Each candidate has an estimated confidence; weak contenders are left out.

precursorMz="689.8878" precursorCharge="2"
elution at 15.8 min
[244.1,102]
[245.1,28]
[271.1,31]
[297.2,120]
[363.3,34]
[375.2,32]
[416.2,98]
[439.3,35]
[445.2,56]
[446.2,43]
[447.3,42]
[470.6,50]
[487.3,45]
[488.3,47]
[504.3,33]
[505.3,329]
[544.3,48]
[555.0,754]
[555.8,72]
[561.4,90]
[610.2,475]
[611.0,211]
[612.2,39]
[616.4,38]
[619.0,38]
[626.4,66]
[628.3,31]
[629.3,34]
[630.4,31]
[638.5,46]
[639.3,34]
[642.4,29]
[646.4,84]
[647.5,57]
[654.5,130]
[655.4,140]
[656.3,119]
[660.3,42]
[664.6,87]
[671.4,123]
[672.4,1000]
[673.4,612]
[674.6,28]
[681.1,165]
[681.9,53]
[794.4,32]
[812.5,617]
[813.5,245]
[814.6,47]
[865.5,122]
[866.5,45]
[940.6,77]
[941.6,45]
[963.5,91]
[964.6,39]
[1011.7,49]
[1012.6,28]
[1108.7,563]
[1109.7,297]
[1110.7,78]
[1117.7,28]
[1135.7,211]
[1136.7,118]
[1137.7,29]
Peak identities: 244.1 is y(2) | 271.1 is b(3) | 297.2 is y(3)-H2O | 416.2 is y(4) | 439.3 is b(5) | 555.0 is y(11)^2 | 616.4 is y(6) | 619.0 is y(12)^2 | 646.4 is b(7)-H2O | 654.5 is y(13)^2 | 681.1 is prec-H2O^2 | 794.4 is y(8)-H2O | 812.5 is y(8) | 813.5 is y(8) 13C | 940.6 is y(9) | 941.6 is y(9) 13C | 963.5 is b(10) | 964.6 is b(10) 13C | 1011.7 is y(10) | 1012.6 is y(10) 13C | 1108.7 is y(11) | 1109.7 is y(11) 13C | 1117.7 is b(12)-H2O | 1135.7 is b(12) | 1136.7 is b(12) 13C
Suggested sequence: AAQPAKPVAETAPK (near certain)
Mods: none
Formula: C61H103N17O19
Calculated monoisotopic mass: 1377.7616 Da
Precursor mass error: -0.4 ppm
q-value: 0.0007

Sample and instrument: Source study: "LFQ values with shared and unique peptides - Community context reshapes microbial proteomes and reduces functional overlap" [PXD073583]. The sample: medium: YCFA medium. Enzyme used for proteolysis: trypsin. Fragmentation = CID. The fragment scans are low resolution (about ±0.5 m/z).